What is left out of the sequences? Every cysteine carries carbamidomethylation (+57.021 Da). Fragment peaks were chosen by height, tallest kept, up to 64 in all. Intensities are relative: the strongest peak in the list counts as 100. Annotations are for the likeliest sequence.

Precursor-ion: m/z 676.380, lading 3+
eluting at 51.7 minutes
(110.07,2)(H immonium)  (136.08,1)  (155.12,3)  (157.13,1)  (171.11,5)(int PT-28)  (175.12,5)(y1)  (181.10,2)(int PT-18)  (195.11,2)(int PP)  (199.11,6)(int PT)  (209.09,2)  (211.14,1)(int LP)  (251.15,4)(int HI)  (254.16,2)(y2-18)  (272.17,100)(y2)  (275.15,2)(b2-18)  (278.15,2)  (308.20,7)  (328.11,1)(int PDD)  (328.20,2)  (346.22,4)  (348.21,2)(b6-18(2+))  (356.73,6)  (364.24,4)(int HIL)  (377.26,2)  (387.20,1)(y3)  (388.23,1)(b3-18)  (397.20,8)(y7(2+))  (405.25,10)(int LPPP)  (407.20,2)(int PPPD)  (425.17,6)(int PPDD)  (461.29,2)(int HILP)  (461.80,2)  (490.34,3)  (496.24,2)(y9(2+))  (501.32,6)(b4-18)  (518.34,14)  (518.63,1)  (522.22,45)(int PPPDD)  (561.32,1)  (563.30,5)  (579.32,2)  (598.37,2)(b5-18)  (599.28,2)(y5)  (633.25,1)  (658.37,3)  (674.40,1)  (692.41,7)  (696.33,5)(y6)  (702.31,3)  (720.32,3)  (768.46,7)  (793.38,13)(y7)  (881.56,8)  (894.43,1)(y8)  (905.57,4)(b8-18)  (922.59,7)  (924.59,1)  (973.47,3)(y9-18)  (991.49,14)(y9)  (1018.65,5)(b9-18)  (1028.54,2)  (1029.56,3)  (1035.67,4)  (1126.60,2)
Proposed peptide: [+42.0106]-LHILPPPLIPTPPPDDPR (confidence 0.90)
Calculated monoisotopic mass: 2026.1251 Da | Matched intensity: 71% | Bonds covered: 8 of 17 | Protein match: Sorting nexin-15 (SNX15, Q9NRS6) | Organism: Homo sapiens | Neutral mass: 2026.118 Da | Residues the ladder does not order: L1-I9, P14-D15

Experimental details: The biological material was derived from Homo sapiens. Acquired with HCD fragmentation.